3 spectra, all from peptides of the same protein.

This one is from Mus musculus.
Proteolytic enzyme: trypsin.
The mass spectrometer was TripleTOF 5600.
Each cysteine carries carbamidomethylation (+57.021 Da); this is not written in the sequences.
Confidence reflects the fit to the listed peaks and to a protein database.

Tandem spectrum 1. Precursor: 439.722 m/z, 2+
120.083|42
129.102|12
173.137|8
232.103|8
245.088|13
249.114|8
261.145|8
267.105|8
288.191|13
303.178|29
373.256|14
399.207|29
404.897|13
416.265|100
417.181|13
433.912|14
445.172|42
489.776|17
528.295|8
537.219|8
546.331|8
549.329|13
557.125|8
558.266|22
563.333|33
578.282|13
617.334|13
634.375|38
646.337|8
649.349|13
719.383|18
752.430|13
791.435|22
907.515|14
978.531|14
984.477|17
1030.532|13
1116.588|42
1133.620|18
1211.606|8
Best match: EDAFLQR
Est. probability: 0.95
Explained peaks: 303.18: y2, 416.27: y3, 563.33: y4, 634.38: y5, 617.33: y5-NH3, 445.17: b4-H2O, 558.27: b5-H2O, 120.08: imm F

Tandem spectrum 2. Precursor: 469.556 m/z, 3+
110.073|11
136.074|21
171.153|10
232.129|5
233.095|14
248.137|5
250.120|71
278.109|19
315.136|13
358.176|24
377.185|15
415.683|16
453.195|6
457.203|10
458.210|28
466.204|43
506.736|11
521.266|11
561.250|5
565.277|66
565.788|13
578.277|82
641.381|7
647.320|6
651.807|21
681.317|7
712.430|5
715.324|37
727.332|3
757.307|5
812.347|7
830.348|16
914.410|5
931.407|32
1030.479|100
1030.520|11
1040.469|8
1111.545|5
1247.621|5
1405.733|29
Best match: NYVVTDHGSCVR
Est. probability: 0.99
Explained peaks: 578.28: y5, 715.32: y6, 358.18: y6++, 830.35: y7, 415.68: y7++, 931.41: y8, 466.20: y8++, 1030.48: y9, 565.28: y10++, 278.11: b2, 377.19: b3, 561.25: y5-NH3, 457.20: y8-H2O++, 506.74: y9-H2O++, 1111.55: y10-H2O, 812.35: b7-NH3, 250.12: a2, 110.07: imm H, 136.07: imm Y

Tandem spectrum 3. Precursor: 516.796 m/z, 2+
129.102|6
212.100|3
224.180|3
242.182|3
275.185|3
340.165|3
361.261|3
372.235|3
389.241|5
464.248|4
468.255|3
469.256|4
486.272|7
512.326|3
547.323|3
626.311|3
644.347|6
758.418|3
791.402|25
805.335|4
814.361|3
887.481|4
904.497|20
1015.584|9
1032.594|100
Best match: KLFGTPNQK
Est. probability: 0.99
Explained peaks: 486.27: y4, 644.35: y6, 791.40: y7, 904.50: y8, 242.18: b2, 547.32: b5, 758.42: b7, 129.10: y1-H2O, 468.26: y4-H2O, 224.18: b2-H2O, 372.24: b3-NH3, 361.26: a3

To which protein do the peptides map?
Epidermal growth factor receptor (Egfr, Q01279).

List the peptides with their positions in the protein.
NYVVTDHGSCVR (298-309), KLFGTPNQK (479-487), EDAFLQR (1062-1068).

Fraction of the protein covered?
28 of 1210 residues covered (2%).